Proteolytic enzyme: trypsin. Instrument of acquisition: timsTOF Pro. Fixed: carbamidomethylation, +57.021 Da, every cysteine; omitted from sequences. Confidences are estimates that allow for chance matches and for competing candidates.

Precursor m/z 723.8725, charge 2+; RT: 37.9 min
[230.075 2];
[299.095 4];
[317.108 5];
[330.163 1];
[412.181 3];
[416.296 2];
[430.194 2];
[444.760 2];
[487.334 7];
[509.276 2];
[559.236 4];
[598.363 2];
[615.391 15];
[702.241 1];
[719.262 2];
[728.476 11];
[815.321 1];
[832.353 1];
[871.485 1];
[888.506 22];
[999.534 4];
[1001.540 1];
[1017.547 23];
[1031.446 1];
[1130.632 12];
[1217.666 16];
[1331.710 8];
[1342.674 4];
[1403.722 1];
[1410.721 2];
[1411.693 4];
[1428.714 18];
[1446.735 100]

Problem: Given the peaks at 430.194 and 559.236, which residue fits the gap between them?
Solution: For a gap of 129.042, the match is glutamate (E), with residue mass 129.043.

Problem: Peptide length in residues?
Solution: A total of 12 residues.

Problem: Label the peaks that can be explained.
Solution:
1446.735,p
1017.547,y8
888.506,y7
1217.666,y10
615.391,y5
1130.632,y9
728.476,y6
1331.710,y11
487.334,y4
317.108,b3
999.534,y8-H2O
299.095,b3-H2O
559.236,b5
412.181,b4-H2O
416.296,y3
719.262,b6
509.276,y8^2
230.075,b2
430.194,b4
444.760,y7^2
598.363,y5-NH3
832.353,b7
702.241,b6-NH3
330.163,int SLE
1031.446,b9
871.485,y7-NH3
815.321,b7-NH3

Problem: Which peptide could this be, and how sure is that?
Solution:
- DNSLECIQAIKR: 99%

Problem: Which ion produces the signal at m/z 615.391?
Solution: Peak at m/z 615.391, assigned y5: the last 5 residues (QAIKR), charge 1+.

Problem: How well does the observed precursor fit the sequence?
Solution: Error +0.5 ppm vs. calculated m/z 723.8721.

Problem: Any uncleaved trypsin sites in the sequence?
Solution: The peptide has 1, after K11.

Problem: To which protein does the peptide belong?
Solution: Serotransferrin (tfa, A0A8C7V6K1, Oncorhynchus mykiss), residues 54 to 65; number of other genes with the same peptide: 2.